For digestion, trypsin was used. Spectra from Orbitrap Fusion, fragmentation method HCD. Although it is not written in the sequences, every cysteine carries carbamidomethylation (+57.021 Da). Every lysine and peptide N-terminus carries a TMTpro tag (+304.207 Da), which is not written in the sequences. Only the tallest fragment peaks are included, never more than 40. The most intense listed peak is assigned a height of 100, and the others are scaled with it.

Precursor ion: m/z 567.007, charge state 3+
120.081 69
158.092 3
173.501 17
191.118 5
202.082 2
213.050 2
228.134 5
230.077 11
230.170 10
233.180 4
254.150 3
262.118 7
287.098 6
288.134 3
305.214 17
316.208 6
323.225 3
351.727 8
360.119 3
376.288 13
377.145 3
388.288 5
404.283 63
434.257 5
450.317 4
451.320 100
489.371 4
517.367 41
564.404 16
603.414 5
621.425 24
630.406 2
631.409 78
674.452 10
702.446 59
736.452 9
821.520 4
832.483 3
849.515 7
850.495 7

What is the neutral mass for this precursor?
First m/z − 1.00728, then × 3: 1697.999 Da.

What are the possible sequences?
VINAFNDGLK
Conf.: 99%
Other candidates: none

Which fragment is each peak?
451.32: y1 +K, 564.40: y2 +L, 621.43: y3 +G, 736.45: y4 +D, 850.50: y5 +N, 404.28: b1 +V, 517.37: b2 +I, 631.41: b3 +N, 702.45: b4 +A, 849.52: b5 +F, 832.48: b5-NH3, 376.29: a1, 489.37: a2, 603.41: a3, 674.45: a4, 821.52: a5, 202.08: internal ND-CO, 228.13: internal IN, 230.08: internal ND, 262.12: internal FN, 287.10: internal NDG, 377.15: internal FND, 120.08: immonium F, 305.21: tag ion